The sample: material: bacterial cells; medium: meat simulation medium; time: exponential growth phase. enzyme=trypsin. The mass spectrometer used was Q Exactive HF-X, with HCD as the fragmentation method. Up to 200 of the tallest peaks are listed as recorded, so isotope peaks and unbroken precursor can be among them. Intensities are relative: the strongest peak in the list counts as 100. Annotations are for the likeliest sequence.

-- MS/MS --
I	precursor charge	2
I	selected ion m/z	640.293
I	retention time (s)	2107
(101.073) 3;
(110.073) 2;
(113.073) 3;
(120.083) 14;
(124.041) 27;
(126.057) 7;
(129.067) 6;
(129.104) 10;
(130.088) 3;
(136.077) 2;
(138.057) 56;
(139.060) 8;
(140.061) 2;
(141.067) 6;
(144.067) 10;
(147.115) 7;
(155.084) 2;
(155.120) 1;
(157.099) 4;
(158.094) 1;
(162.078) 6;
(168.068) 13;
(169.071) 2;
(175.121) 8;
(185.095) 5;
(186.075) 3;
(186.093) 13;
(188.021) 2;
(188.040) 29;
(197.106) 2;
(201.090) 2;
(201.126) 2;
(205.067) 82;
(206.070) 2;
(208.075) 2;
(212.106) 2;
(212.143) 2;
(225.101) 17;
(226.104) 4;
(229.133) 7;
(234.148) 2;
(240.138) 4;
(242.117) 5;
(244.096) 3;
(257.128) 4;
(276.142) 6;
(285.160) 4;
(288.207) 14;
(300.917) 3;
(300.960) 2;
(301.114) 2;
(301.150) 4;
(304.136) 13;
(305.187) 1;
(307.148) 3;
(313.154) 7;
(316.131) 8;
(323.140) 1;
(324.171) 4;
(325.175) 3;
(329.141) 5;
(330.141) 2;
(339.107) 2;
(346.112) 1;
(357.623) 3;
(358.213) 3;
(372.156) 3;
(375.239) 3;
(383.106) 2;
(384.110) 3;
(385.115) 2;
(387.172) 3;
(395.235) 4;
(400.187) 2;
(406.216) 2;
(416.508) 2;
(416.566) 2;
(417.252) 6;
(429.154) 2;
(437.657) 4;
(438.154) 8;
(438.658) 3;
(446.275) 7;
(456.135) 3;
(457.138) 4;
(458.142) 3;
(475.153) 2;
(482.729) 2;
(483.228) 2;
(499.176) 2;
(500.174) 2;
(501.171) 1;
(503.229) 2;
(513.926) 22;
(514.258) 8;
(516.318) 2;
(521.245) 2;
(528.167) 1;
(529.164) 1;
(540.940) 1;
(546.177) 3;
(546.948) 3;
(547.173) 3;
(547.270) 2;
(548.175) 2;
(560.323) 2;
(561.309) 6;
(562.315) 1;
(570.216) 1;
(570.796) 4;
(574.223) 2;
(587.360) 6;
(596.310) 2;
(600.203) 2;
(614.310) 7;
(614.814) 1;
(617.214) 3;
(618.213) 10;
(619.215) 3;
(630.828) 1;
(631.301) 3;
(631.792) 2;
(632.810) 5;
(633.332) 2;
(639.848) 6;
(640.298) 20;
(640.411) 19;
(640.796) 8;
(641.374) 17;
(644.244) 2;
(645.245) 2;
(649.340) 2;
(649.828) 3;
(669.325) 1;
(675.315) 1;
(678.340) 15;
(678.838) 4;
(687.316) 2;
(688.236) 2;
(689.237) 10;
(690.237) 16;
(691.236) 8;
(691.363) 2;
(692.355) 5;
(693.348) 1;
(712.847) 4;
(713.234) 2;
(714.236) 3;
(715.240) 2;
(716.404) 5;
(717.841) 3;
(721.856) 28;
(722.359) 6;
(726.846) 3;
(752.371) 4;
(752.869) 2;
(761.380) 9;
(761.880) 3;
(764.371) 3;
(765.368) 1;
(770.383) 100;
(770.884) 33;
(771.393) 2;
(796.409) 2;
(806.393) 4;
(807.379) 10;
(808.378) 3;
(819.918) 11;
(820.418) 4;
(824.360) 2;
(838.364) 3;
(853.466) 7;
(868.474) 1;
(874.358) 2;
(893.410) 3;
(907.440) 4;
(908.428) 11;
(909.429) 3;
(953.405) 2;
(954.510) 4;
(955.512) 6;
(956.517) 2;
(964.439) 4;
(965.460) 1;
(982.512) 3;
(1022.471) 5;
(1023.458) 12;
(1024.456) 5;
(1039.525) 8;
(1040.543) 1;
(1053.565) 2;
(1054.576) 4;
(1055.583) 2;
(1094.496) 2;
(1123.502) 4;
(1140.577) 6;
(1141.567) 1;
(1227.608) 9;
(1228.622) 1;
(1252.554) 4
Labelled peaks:
a2: 101.073
b2: 129.067
a3: 158.094
y1: 175.121
b3: 186.093
a4: 229.133
b4: 257.128
y2: 288.207
y3-NH3: 358.213
b5: 372.156
y3: 375.239
y4: 446.275
y9-H2O^2: 503.229
y5: 561.309
y5 iso1: 562.315
b7-H2O: 570.216
y6-NH3: 675.315
y6: 692.355
y7: 807.379
y7 iso1: 808.378
y8: 908.428
y8 iso1: 909.429
y9: 1023.458
y9 iso1: 1024.456
y10: 1094.496
Matches: {"AGGADTDMN(+0.98)ASLR": "90%"}
Modified residues: deamidation on N9
Formula: C49H82N16O22S
Matched intensity: 11%
Backbone bonds with an ion: 11 of 12
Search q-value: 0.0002
Observed mass: 1278.571 Da